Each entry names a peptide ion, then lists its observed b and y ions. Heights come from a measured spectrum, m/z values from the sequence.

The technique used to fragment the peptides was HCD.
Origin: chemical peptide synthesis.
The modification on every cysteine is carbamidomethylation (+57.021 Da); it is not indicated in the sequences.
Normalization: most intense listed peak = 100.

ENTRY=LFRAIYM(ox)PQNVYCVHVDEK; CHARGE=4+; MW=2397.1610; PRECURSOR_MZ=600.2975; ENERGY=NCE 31
147.113;16 y1
261.160;6 b2
276.155;49 y2
301.195;4 b5++
314.158;6 y5++
382.726;12 b6++
391.182;24 y3
417.261;7 b3
443.708;5 y7++
456.244;14 b7++
488.298;11 b4
490.251;19 y4
496.570;31 y12+++
525.240;24 y8++
568.800;2 b9++
574.774;7 y9++
601.382;47 b5
625.821;1 b10++
627.310;40 y5
631.795;17 y10++
695.825;6 y11++
708.345;2 b17+++
726.378;18 y6
744.351;65 y12++
764.445;100 b6
886.409;28 y7
911.481;70 b7
1049.472;39 y8
1148.541;8 y9
1262.583;18 y10

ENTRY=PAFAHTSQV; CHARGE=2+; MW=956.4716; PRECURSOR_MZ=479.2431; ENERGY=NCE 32
118.086;46 y1
169.097;100 b2
246.145;19 y2
262.634;26 b5++
313.158;41 b6++
316.166;27 b3
356.674;23 b7++
387.203;20 b4
420.704;23 b8++
524.262;44 b5
571.283;38 y5
625.309;28 b6
642.321;28 y6
712.341;20 b7
789.389;53 y7
840.400;14 b8
860.426;59 y8

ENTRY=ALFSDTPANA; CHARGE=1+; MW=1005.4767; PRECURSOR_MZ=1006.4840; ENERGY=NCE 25
185.128;1 b2
204.098;5 y2
275.135;1 y3
332.197;3 b3
372.188;100 y4
419.229;2 b4
473.235;15 y5
534.256;5 b5
588.262;2 y6
635.304;36 b6
675.294;4 y7
732.356;3 b7
803.393;9 b8
822.363;7 y8
917.436;8 b9